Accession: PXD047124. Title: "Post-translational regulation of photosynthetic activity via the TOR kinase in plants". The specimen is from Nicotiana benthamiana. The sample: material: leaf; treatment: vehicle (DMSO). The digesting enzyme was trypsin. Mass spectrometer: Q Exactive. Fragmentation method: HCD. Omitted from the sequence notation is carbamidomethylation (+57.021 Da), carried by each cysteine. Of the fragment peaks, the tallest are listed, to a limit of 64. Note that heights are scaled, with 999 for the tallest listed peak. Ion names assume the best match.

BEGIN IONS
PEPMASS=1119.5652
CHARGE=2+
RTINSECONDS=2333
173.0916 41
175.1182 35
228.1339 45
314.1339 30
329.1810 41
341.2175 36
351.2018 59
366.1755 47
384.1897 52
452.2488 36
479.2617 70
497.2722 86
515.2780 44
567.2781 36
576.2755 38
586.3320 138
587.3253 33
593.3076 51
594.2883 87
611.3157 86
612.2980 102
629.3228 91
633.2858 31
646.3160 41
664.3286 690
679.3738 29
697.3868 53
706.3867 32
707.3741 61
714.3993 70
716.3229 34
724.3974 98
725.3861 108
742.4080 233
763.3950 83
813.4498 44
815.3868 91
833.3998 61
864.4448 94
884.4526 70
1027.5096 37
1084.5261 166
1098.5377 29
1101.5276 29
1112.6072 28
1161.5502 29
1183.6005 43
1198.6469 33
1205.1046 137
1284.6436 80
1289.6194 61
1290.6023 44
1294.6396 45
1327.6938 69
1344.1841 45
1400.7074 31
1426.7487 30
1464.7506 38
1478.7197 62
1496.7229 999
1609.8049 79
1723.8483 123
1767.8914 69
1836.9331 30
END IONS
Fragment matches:
351.2018 → y3
567.2781 → y5
664.3286 → y6
763.3950 → y7
864.4448 → y8
1027.5096 → y9
1084.5261 → y10
1183.6005 → y11
1284.6436 → y12
1496.7229 → y14
1609.8049 → y15
1723.8483 → y16
1836.9331 → y17
515.2780 → b6
629.3228 → b7
742.4080 → b8
646.3160 → y6-H2O
1478.7197 → y14-H2O
384.1897 → b5-H2O
497.2722 → b6-H2O
611.3157 → b7-H2O
612.2980 → b7-NH3
724.3974 → b8-H2O
725.3861 → b8-NH3
173.0916 → AT internal
228.1339 → LN internal
314.1339 → PDT internal
329.1810 → TLN internal
341.2175 → LNI internal
633.2858 → PDTVGY internal
Top hit: AGATTLNIPDTVGYTVPSEFGK 0.99
Mods: none; Chemical formula: C100H156N24O34; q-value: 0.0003; Order taken from the database: A1-T5, P9-D10, S18-E19, F20-K22